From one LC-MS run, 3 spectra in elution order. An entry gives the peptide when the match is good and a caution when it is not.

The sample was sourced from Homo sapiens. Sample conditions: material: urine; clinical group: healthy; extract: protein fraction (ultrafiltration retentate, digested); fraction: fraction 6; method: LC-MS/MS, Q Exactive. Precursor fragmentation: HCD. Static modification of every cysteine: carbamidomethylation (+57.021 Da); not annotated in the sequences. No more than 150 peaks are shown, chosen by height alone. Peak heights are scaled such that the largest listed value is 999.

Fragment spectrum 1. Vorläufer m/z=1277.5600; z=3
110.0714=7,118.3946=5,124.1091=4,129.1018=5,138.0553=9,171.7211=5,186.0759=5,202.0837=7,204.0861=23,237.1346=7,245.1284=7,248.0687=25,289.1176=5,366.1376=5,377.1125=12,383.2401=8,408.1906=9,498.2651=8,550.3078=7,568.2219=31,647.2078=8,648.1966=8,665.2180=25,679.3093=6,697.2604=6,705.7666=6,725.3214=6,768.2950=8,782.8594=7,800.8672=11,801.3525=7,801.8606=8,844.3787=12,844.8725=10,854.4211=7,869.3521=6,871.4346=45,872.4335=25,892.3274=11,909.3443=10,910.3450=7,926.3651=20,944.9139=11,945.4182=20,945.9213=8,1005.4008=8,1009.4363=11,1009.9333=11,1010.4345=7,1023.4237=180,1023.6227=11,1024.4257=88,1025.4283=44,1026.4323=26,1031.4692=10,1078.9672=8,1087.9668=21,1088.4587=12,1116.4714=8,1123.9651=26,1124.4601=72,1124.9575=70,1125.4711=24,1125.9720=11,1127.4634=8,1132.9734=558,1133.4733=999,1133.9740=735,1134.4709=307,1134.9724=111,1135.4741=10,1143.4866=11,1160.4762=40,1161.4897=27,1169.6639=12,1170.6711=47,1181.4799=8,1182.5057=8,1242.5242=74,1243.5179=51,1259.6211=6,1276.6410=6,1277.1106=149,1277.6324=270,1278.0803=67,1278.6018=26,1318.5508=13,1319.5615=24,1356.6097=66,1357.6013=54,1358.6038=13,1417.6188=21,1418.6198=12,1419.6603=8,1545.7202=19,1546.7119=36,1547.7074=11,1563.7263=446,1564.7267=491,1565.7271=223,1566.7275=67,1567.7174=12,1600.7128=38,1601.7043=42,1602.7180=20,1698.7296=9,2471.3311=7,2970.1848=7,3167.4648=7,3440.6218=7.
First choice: PDCYDTRTSALSAKSCESNSPFPVHPGTAECCTK 90%
Protein match: Vitamin D-binding protein (GC, P02774)
Ions assigned: 110.0714: imm(H), 129.1018: y1-H2O, 377.1125: internal SCE, 408.1906: y3, 568.2219: y4, 697.2604: y5, 768.2950: y6, 800.8672: y14 2+, 844.3787: y15 2+, 869.3521: y7, 909.3443: y8-NH3, 910.3450: y8-NH3 13C, 926.3651: y8, 944.9139: y17 2+, 945.4182: y17 2+ 13C, 945.9213: y17 2+ 13C2, 1005.4008: y9-H2O, 1009.4363: y18 2+, 1009.9333: y18 2+ 13C, 1010.4345: y18 2+ 13C2, 1023.4237: y9, 1024.4257: y9 13C, 1025.4283: y9 13C2, 1026.4323: y9 13C3, 1123.9651: y20-H2O 2+, 1124.4601: y20-NH3 2+, 1124.9575: y20-NH3 2+ 13C, 1132.9734: y20 2+, 1133.4733: y20 2+ 13C, 1133.9740: y20 2+ 13C2, 1134.4709: y20 2+ 13C3, 1160.4762: y10, 1161.4897: y10 13C, 1242.5242: y11-NH3, 1243.5179: y11-NH3 13C, 1356.6097: y12, 1357.6013: y12 13C, 1358.6038: y12 13C2, 1600.7128: y14, 1601.7043: y14 13C, 1602.7180: y14 13C2

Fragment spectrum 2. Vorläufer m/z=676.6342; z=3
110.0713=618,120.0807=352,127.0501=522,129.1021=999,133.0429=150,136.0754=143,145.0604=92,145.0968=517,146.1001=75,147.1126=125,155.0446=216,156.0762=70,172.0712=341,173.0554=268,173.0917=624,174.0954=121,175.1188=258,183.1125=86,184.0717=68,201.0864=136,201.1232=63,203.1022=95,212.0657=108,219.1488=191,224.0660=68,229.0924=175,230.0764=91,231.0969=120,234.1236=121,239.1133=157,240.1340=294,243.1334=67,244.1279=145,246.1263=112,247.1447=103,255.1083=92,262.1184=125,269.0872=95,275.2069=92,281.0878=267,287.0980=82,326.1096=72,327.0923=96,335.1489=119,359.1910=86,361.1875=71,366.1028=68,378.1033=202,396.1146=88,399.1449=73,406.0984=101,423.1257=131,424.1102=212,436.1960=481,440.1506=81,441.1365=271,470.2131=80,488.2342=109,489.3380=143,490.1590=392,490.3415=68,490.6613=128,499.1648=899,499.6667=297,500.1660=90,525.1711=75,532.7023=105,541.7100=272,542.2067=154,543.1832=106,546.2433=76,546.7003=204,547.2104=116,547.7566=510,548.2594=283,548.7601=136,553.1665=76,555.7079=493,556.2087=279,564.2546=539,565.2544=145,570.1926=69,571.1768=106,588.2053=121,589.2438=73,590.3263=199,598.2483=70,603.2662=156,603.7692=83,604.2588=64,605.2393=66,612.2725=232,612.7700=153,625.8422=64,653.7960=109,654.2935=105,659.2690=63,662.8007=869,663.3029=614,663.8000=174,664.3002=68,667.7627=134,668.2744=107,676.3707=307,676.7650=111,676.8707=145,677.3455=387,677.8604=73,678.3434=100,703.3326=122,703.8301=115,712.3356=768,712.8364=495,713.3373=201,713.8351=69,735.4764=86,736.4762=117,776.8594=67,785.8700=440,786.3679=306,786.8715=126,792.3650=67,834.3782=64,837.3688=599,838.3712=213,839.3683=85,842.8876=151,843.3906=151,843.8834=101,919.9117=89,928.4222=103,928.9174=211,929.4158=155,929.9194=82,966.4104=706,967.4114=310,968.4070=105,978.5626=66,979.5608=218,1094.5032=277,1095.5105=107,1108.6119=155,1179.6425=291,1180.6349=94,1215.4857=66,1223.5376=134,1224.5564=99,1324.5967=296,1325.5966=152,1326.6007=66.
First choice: GN(deam)GNNFVTEKECLQTCR 50%; alternatively GNGN(deam)NFVTEKECLQTCR 45%
The fragments leave the site open.
Protein match: Protein AMBP (AMBP, P02760)
Ions assigned under the best match: 120.0807: imm(F), 133.0429: imm(C(cam)), 145.0604: a2, 155.0446: b2-H2O, 172.0712: internal GN, 173.0554: b2, 175.1188: y1, 183.1125: internal VT-H2O, 201.1232: internal VT, 203.1022: internal TE-CO, 212.0657: b3-H2O, 219.1488: internal FV-CO, 229.0924: internal NN, 230.0764: b3, 231.0969: internal TE, 234.1236: internal NF-CO, 247.1447: internal FV, 262.1184: internal NF, 287.0980: internal N(deam)GN, 326.1096: b4-H2O, 327.0923: b4-NH3, 335.1489: y2, 359.1910: internal TEK, 361.1875: internal NFV, 436.1960: y3, 440.1506: b5-H2O, 441.1365: b5-NH3, 488.2342: internal TEKE, 546.2433: y4-H2O, 547.7566: y8 2+, 548.2594: y8 2+ 13C, 548.7601: y8 2+ 13C2, 564.2546: y4, 565.2544: y4 13C, 588.2053: b6-NH3, 603.2662: y9-H2O 2+, 603.7692: y9-H2O 2+ 13C, 612.2725: y9 2+, 612.7700: y9 2+ 13C, 653.7960: y10-H2O 2+, 654.2935: y10-H2O 2+ 13C, 662.8007: y10 2+, 663.3029: y10 2+ 13C, 663.8000: y10 2+ 13C2, 664.3002: y10 2+ 13C3, 667.7627: b12-NH3 2+, 703.3326: y11-H2O 2+, 703.8301: y11-H2O 2+ 13C, 712.3356: y11 2+, 712.8364: y11 2+ 13C, 713.3373: y11 2+ 13C2, 713.8351: y11 2+ 13C3, 776.8594: y12-H2O 2+, 785.8700: y12 2+, 786.3679: y12 2+ 13C, 786.8715: y12 2+ 13C2, 834.3782: y13-NH3 2+, 837.3688: y6, 838.3712: y6 13C, 839.3683: y6 13C2, 842.8876: y13 2+, 843.3906: y13 2+ 13C, 919.9117: y15-NH3 2+, 928.4222: y15 2+, 928.9174: y15 2+ 13C, 929.4158: y15 2+ 13C2, 929.9194: y15 2+ 13C3, 966.4104: y7, 967.4114: y7 13C, 968.4070: y7 13C2, 1094.5032: y8, 1095.5105: y8 13C, 1223.5376: y9, 1324.5967: y10, 1325.5966: y10 13C, 1326.6007: y10 13C2

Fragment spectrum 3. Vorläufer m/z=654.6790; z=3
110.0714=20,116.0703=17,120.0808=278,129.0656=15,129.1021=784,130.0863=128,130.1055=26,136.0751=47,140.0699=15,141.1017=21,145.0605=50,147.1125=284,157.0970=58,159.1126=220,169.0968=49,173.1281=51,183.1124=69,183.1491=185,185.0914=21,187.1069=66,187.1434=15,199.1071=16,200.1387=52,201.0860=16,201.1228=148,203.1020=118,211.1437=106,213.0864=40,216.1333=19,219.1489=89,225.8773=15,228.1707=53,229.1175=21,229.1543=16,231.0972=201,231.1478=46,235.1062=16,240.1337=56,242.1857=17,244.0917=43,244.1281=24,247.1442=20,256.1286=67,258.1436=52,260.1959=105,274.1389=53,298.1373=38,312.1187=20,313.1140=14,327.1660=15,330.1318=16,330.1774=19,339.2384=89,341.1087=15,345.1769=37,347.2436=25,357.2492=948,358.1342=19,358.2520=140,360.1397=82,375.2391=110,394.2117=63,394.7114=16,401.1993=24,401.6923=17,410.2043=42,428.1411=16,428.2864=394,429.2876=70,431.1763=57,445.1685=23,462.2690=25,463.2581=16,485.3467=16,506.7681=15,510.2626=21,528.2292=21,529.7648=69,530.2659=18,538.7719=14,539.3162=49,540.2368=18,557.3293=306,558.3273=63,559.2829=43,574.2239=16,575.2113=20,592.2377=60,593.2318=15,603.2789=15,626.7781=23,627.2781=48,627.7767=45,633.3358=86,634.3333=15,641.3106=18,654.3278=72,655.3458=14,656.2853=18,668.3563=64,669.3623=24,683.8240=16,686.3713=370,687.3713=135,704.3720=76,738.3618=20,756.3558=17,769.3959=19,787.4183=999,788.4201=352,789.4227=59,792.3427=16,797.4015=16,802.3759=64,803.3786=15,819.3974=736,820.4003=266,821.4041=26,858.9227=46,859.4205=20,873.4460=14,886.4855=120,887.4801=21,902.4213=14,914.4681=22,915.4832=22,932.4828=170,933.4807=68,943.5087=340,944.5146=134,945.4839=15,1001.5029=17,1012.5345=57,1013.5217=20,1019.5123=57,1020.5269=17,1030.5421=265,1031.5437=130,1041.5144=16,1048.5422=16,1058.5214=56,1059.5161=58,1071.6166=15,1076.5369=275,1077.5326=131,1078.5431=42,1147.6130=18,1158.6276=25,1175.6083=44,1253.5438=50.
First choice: KVFSNGADLSGVTEEAPLK 99%
Protein match: Alpha-1-antitrypsin (SERPINA1, P01009)
Ions assigned: 120.0808: imm(F), 129.0656: internal GA, 129.1021: y1-H2O, 130.0863: y1-NH3, 130.1055: y1-H2O 13C, 141.1017: internal AP-CO, 145.0605: internal SG, 147.1125: y1, 157.0970: internal GV, 169.0968: internal AP, 173.1281: internal LS-CO, 183.1124: internal LS-H2O, 201.0860: internal EA, 201.1228: internal LS, 203.1020: internal TE-CO, 211.1437: b2-NH3, 213.0864: internal TE-H2O, 219.1489: internal VF-CO, 228.1707: b2, 229.1175: internal DL, 231.0972: internal TE, 235.1062: internal FS, 240.1337: internal LSG-H2O, 242.1857: y2-H2O, 244.0917: internal GAD, 244.1281: internal SGV, 247.1442: internal VF, 258.1436: internal LSG, 260.1959: y2, 298.1373: internal EAP, 312.1187: internal EEA-H2O, 330.1318: internal EEA, 339.2384: y3-H2O, 345.1769: internal SGVT, 347.2436: a3, 357.2492: y3, 358.1342: internal NGAD, 358.2520: y3 13C, 360.1397: internal TEE, 375.2391: b3, 394.2117: y7 2+, 394.7114: y7 2+ 13C, 401.1993: b8-H2O 2+, 401.6923: b8-NH3 2+, 410.2043: b8 2+, 428.2864: y4, 429.2876: y4 13C, 431.1763: internal TEEA, 462.2690: b4, 506.7681: y10-H2O 2+, 510.2626: b10 2+, 529.7648: b11-H2O 2+, 530.2659: b11-H2O 2+ 13C, 538.7719: b11 2+, 539.3162: y5-H2O, 557.3293: y5, 558.3273: y5 13C, 559.2829: b5-NH3, 633.3358: b6, 634.3333: b6 13C, 668.3563: y6-H2O, 669.3623: y6-H2O 13C, 686.3713: y6, 687.3713: y6 13C, 704.3720: b7, 787.4183: y7, 788.4201: y7 13C, 789.4227: y7 13C2, 802.3759: b8-NH3, 803.3786: b8-NH3 13C, 819.3974: b8, 820.4003: b8 13C, 821.4041: b8 13C2, 858.9227: y17-H2O 2+, 859.4205: y17-H2O 2+ 13C, 886.4855: y8, 914.4681: b9-H2O, 932.4828: b9, 933.4807: b9 13C, 943.5087: y9, 944.5146: y9 13C, 1001.5029: b10-H2O, 1012.5345: y10-H2O, 1013.5217: y10-NH3, 1019.5123: b10, 1030.5421: y10, 1031.5437: y10 13C, 1048.5422: a11, 1058.5214: b11-H2O, 1059.5161: b11-NH3, 1076.5369: b11, 1077.5326: b11 13C, 1078.5431: b11 13C2, 1147.6130: a12, 1175.6083: b12